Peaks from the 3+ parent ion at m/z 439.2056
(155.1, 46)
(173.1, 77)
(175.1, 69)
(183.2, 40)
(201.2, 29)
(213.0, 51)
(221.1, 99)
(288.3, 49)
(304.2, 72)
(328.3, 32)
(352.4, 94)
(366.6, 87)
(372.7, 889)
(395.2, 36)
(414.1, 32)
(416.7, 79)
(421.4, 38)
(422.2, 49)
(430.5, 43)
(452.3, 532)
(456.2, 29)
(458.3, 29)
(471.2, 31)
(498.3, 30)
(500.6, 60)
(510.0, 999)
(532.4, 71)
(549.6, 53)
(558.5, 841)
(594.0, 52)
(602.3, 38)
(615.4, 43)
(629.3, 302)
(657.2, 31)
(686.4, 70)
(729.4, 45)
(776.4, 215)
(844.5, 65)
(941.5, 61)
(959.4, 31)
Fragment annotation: 175.1 y1 +R; 352.4 y5++; 416.7 y6++ +E; 452.3 y7++ +A; 510.0 y8++ +D; 558.5 y9++ +P; 372.7 y9+++; 594.0 y10++ +A; 201.2 b2 +EA; 615.4 y4-NH3; 366.6 y9-H2O+++; 183.2 b2-H2O; 395.2 b4-H2O; 173.1 a2
Proposed peptides:
- EAPDAEAWRDR (99%)
Mods: none | Chemical formula: C55H82N18O20 | Calculated monoisotopic mass: 1314.5953 Da | Explained intensity: 70% | Observed mass: 1314.595 Da | Order not fixed by the main ion series: A7-D10

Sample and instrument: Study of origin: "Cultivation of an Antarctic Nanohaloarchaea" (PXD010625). Conditions of this sample: run type: fraction series; organism: Candidatus Nanohaloarchaeum antarcticus with Halorubrum lacusprofundi (enrichment co-culture); material: cells (whole cell protein extract); extract: SDS-PAGE gel slice, in-gel trypsin digest; fraction: gel slice 175-315 kDa. Digest: trypsin. The instrument used was Orbitrap Fusion Lumos. The fragment scans are low resolution (about ±0.5 m/z).